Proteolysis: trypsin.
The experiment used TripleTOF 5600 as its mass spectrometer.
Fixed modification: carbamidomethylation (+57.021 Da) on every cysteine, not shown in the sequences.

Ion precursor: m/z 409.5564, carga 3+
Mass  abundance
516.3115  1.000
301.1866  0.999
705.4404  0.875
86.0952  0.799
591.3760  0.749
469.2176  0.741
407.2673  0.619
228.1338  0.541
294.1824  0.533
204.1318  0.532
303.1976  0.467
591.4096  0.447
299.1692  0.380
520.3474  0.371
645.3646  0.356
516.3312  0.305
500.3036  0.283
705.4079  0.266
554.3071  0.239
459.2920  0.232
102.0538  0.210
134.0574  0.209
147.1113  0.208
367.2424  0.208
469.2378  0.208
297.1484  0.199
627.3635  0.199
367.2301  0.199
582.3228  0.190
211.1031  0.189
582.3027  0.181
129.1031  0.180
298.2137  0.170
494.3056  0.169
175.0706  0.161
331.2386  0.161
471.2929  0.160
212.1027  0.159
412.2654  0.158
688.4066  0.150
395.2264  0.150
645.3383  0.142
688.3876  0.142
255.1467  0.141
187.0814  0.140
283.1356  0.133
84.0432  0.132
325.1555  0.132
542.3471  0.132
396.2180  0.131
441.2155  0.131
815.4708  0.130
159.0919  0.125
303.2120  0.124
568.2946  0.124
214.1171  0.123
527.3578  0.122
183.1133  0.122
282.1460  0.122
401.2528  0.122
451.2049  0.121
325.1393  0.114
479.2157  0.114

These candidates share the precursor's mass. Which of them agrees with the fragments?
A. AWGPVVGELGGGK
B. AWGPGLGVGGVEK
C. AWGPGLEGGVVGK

Which one? C, AWGPGLEGGVVGK. Matching the b and y ions to the spectrum gives 3 for A, 5 for B and 9 for C.

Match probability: 0.99
Explained peaks: y1+ (147.1113), y2+ (204.1318), y3+ (303.1976), y5+ (459.2920), y6+ (516.3115), y7+ (645.3646), y9+ (815.4708), b5+ (469.2176), b6+ (582.3027), y1-H2O+ (129.1031), b5-H2O+ (451.2049), a6+ (554.3071), GPG internal (212.1027), GGV internal (214.1171), immonium E-H2O (84.0432), immonium L/I (86.0952), immonium E (102.0538), immonium W (159.0919)